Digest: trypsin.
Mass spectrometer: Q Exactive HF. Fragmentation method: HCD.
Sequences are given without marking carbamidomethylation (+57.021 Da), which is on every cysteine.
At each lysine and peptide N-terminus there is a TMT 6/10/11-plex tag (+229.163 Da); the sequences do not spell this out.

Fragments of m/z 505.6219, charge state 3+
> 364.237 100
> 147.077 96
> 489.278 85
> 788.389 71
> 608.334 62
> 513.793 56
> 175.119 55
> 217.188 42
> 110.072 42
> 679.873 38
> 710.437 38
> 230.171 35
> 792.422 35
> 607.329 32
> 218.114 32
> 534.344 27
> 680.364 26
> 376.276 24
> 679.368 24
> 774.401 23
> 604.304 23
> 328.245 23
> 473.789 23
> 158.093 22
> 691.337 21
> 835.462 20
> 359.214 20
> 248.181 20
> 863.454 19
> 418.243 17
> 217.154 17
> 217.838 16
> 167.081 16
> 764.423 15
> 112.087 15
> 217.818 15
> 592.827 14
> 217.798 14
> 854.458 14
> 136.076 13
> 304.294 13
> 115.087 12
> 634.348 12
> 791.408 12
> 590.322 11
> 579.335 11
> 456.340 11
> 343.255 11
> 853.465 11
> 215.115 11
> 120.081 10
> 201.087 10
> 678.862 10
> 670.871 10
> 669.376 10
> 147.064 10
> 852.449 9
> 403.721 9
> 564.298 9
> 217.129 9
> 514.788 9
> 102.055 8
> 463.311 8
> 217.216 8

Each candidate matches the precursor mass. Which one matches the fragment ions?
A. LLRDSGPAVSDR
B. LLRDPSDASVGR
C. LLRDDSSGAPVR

B. b and y ions that find a matching peak: 6 for A, 12 for B and 6 for C.

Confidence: 99%
Fragment ions:
b4 2+ 364.237
y5 489.278
y8 788.389
b7 2+ 513.793
y1 175.119
b4-NH3 710.437
cleaved tag 230.171
y6 604.304
y1-NH3 158.093
y7 691.337
y4 418.243
imm. R-NH3 112.087
b9 2+ 592.827
b2 456.340
b1 343.255
y2-NH3 215.115
b11 2+ 670.871